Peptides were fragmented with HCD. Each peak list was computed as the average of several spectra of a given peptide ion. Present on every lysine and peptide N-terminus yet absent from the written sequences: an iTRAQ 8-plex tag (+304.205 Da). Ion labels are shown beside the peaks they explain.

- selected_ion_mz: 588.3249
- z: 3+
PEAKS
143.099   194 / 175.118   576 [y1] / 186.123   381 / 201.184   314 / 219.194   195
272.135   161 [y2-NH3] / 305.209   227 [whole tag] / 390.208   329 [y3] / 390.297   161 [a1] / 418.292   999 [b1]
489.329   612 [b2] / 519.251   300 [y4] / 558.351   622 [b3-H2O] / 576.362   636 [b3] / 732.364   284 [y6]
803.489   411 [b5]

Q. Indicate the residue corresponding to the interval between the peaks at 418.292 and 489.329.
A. For a gap of 71.037, the match is alanine (A), with residue mass 71.037.

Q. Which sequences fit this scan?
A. LASINVENVETNR (confidence 0.99)

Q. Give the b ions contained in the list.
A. b1, b2, b3 and b5.

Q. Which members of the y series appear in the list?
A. y1, y3, y4 and y6.

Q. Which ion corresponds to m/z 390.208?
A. Peak at m/z 390.208, assigned y3: the last 3 residues (TNR), charge 1+.